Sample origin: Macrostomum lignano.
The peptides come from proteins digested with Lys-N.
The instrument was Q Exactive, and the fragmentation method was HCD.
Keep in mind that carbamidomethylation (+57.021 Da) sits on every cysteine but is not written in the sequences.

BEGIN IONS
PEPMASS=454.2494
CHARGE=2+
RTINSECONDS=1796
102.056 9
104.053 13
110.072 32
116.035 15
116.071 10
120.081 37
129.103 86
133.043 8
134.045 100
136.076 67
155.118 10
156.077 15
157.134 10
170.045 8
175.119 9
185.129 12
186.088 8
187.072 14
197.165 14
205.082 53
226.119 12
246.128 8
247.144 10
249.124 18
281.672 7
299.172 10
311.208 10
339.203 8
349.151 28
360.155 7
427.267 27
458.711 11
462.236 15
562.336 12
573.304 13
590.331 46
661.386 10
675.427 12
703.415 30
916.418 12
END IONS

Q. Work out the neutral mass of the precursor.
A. The m/z less the proton mass (1.00728), all multiplied by 2, is 906.484 Da.

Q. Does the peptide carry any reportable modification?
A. No.

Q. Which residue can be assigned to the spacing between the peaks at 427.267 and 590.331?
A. A difference of 163.064 is observed; it matches tyrosine (Y), residue mass 163.063.

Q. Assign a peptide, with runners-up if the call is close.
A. KLNAYLAD
Confidence in the match: almost certain
Other possibilities: n/a

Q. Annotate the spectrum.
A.
116.04  y1-H2O
134.05  y1
136.08  Y immonium
157.13  int(LA-CO)
185.13  int(LA)
186.09  int(NA)
187.07  y2-H2O
205.08  y2
299.17  int(LNA)
339.20  b3-NH3
349.15  int(NAY)
427.27  b4
462.24  int(LNAY)
562.34  a5
573.30  b5-NH3
590.33  b5
703.42  b6

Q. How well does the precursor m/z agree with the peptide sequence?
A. +3.5 ppm, based on a calculated m/z of 454.2478.

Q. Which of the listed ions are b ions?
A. b4, b5 and b6.

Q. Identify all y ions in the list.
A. y1 and y2.